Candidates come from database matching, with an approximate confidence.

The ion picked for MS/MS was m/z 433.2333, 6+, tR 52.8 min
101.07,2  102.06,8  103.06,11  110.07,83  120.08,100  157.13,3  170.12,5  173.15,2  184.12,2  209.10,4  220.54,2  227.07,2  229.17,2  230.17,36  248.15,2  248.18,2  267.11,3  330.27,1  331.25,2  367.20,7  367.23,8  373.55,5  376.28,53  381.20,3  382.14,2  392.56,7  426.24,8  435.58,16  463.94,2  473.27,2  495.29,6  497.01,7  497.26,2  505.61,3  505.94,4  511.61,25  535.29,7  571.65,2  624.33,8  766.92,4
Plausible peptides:
* (+229.16)-HQEHK(+229.16)GEIDAHEDSFK(+229.16) | 99%
Calculated monoisotopic mass: 2593.3493 Da
Protein match: Spectrin alpha chain, non-erythrocytic 1 (Sptan1, P16546)
Measured neutral mass: 2593.356 Da
Identified fragments: 101.07 -> Imm-Q; 102.06 -> Imm-E; 110.07 -> Imm-H; 120.08 -> Imm-F; 184.12 -> b1++; 209.10 -> int(AH); 230.17 -> intact tag; 248.15 -> b2++; 267.11 -> int(EH); 367.23 -> b1+; 373.55 -> b5+++; 376.28 -> y1+; 381.20 -> b4++; 382.14 -> int(HED); 392.56 -> b6+++; 435.58 -> b7+++; 473.27 -> b8+++; 495.29 -> b2+; 511.61 -> b9+++; 535.29 -> b10+++; 624.33 -> b3+; 766.92 -> b9++

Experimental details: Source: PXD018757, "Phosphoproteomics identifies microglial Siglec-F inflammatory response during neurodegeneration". This one is from Mus musculus. Conditions of this sample: method: TMT labelled, phosphopeptide enrichment, LC-MS/MS. The peptides come from proteins digested with trypsin. The fragments were produced by HCD.